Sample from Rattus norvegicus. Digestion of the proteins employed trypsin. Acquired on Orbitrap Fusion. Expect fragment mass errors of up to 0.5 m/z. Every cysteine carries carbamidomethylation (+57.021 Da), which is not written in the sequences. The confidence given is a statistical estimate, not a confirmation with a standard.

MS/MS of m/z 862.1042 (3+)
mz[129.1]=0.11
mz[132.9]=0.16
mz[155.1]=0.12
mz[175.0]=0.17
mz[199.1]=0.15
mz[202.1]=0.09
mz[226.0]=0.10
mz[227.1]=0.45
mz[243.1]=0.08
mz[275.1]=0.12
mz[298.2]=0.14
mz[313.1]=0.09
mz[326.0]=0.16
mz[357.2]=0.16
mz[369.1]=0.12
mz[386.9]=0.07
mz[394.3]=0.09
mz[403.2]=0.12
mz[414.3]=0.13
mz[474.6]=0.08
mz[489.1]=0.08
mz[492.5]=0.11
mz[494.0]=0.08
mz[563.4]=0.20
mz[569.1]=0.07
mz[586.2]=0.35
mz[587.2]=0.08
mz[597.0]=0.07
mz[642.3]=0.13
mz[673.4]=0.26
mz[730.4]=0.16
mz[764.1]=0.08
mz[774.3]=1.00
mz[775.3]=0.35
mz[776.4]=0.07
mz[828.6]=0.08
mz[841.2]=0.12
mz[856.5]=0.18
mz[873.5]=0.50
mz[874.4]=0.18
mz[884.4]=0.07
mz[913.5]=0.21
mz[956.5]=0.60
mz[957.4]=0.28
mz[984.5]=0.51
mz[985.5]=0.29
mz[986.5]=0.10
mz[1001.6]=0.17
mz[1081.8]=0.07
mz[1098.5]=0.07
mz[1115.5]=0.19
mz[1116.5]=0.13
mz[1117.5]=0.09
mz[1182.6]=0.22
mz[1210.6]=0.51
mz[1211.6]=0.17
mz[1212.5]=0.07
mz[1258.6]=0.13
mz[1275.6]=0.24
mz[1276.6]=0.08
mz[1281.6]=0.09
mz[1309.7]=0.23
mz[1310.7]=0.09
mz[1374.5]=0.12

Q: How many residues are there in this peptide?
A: 24 residues in total.

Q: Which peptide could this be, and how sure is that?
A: LSRPGMTLGAPEVCNQVTSPQSVR 99%

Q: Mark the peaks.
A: y1+ +R (175.0), y5+ (586.2), y6+ +S (673.4), y7+ +T (774.3), y8+ +V (873.5), y9+ +Q (1001.6), y10+ +N (1115.5), y11+ +C (1275.6), b3+ +LSR (357.2), b6+ +PGM (642.3), b9+ +TLG (913.5), b10+ +A (984.5), b12+ +PE (1210.6), b13+ +V (1309.7), b18++ (956.5), y10-NH3+ (1098.5), y11-NH3+ (1258.6), b12-H2O++ (597.0), y5+ iso1 (587.2), y7+ iso1 (775.3), y8+ iso1 (874.4), b10+ iso1 (985.5), y10+ iso1 (1116.5), b12+ iso1 (1211.6), y11+ iso1 (1276.6), b13+ iso1 (1310.7)

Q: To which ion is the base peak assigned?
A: The ion at m/z 774.3 is y7+, corresponding to the last 7 residues (TSPQSVR), charge 1+.

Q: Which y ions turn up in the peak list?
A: y1, y5, y6, y7, y8, y9, y10 and y11.

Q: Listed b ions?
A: b3, b6, b9, b10, b12, b13 and b18.

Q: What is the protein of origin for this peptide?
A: R3H domain containing 2 (R3hdm2, A0A0G2K4E8), residues 405 to 428.